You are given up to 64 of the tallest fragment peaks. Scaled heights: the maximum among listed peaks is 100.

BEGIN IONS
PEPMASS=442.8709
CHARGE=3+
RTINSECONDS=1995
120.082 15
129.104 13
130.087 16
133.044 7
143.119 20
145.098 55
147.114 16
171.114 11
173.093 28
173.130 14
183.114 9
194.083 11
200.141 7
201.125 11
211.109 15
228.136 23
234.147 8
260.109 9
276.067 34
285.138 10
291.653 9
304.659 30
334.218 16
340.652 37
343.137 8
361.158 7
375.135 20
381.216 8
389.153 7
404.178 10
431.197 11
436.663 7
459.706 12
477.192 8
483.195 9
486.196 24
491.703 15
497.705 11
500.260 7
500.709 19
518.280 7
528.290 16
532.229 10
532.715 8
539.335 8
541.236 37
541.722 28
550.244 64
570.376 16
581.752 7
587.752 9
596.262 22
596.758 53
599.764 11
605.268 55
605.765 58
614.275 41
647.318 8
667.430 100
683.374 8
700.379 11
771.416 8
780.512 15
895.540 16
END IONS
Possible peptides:
  VQVSLDEHFSK with a calcium ion in place of two protons (+37.947 Da) (unlocalised), fairly high
Peak labels: 120.082 -> imm. F | 129.104 -> y1-H2O | 130.087 -> y1-NH3 | 147.114 -> y1 | 200.141 -> a2 | 211.109 -> b2-NH3 | 228.136 -> b2 | 234.147 -> y2 | 381.216 -> y3 | 491.703 -> y8-H2O++ | 500.260 -> y4-H2O | 500.709 -> y8++ | 518.280 -> y4 | 541.236 -> y9-H2O++ | 550.244 -> y9++ | 581.752 -> b10-H2O++ | 605.268 -> y10-H2O++ | 605.765 -> y10-NH3++ | 614.275 -> y10++ | 647.318 -> y5

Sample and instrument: The proteins were cleaved with trypsin. MS2 spectra: HCD, acquired on Orbitrap Exploris 480.